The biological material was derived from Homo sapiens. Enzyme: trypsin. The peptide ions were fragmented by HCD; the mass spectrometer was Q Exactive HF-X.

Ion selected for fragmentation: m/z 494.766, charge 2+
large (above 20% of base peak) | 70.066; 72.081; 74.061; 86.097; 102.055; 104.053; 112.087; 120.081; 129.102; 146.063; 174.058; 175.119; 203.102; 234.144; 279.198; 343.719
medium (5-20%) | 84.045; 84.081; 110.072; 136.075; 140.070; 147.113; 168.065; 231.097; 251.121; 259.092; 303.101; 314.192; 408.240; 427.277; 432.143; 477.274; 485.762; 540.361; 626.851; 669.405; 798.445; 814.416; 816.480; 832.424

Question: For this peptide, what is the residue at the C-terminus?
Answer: Residue: arginine (R).

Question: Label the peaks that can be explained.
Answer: 175.119: y1 +R, 279.198: y4++ +LLR, 343.719: y5++ +E, 408.240: y6++ +E, 174.058: b1 +[Acetyl]-M, 303.101: b2 +E, 432.143: b3 +E, 814.416: b6 +LLR, 314.192: y2-NH3, 427.277: y3-NH3, 540.361: y4-NH3, 669.405: y5-NH3, 798.445: y6-NH3, 146.063: a1, 485.762: parent-H2O++, 231.097: internal-EE-CO, 259.092: internal-EE, 84.045: Imm-E-H2O, 86.097: Imm-L/I, 102.055: Imm-E, 104.053: Imm-M, 112.087: Imm-R-NH3

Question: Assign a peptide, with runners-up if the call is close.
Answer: [Acetyl]-MEELLRR 99%